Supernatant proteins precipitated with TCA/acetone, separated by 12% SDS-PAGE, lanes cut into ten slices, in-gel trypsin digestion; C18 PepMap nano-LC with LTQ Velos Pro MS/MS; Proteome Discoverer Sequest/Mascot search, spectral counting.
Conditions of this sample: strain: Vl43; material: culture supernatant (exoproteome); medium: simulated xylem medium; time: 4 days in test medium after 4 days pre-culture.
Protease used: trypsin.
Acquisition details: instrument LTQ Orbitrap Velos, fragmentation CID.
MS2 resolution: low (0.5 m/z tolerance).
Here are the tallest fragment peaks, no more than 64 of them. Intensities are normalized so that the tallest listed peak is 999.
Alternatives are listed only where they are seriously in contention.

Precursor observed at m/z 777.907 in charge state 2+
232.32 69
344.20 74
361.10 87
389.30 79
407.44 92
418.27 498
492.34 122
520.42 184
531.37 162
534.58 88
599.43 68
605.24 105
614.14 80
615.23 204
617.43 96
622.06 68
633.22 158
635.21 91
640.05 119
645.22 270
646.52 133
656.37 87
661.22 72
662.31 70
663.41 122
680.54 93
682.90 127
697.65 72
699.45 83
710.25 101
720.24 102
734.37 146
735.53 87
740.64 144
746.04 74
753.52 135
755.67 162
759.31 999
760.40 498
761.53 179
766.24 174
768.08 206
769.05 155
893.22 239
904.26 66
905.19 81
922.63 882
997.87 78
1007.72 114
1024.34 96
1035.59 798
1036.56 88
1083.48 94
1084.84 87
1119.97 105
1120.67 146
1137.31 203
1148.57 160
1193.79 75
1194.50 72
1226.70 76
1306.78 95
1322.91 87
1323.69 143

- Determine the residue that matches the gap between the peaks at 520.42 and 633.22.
  Measured gap 112.80 versus residue mass 113.08: a match to leucine or isoleucine (L/I).

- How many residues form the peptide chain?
  The peptide has 13 residues.

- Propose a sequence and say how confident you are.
  VGSYIIYNNLWGR
Assignment confidence: 0.99
Close rivals: none in contention

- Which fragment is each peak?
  {"y2": 232.32, "b4-18": 389.30, "b4": 407.44, "y3": 418.27, "a5": 492.34, "b5": 520.42, "y4": 531.37, "b6-18": 615.23, "b6": 633.22, "y5": 645.22, "y10^2": 656.37, "y6": 759.31, "y6 iso1": 760.40, "y7": 922.63, "b9": 1024.34, "y8": 1035.59, "y8 iso1": 1036.56, "b10-17": 1120.67, "y9": 1148.57, "b11-17": 1306.78, "b11": 1323.69}